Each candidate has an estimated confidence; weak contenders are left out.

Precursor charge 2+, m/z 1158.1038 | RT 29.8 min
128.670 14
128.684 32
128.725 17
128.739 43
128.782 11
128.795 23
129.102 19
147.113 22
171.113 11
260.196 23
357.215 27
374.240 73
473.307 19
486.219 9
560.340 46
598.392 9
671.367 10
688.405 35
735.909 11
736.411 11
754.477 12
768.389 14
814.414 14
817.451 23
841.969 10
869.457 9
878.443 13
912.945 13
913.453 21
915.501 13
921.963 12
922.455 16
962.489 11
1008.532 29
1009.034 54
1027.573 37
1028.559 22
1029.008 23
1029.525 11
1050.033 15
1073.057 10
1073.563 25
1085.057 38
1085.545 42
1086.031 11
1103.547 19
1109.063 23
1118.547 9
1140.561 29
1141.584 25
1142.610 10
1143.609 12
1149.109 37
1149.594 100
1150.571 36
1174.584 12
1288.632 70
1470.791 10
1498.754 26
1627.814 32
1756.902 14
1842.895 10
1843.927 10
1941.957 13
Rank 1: VAEGEFSNLRANPIEQSVNLK
Estimated confidence: very high, 99%
Alternatives: -
PTMs: none
Bonds covered: 14 of 20
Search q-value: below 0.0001
Protein's organism: Akkermansia muciniphila
Labelled peaks:
1149.594 precursor-17^2
374.240 y3
1288.632 b12
1009.034 y18^2 13C
560.340 y5
1085.545 b10-18
1085.057 b20^2
1149.109 precursor-18^2
1027.573 y9
688.405 y6
1627.814 b15
1008.532 y18^2
357.215 y3-17
1498.754 b14
1073.563 y19^2 13C
260.196 y2
817.451 y7
147.113 y1
913.453 b17-17^2
129.102 y1-18
1103.547 b10
473.307 y4
814.414 b15^2
878.443 b16^2
1941.957 b18
915.501 y16^2
912.945 b17-18^2
921.963 b17^2
1174.584 b11
171.113 b2
962.489 b18-18^2
1842.895 b17
1073.057 y19^2
841.969 y15^2
671.367 y6-17
486.219 b5

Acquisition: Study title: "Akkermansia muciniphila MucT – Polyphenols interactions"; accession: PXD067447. The sample comes from Akkermansia muciniphila ATCC BAA-835. Digestion of the proteins employed trypsin. Fragmentation by HCD; spectra measured on Orbitrap Exploris 480.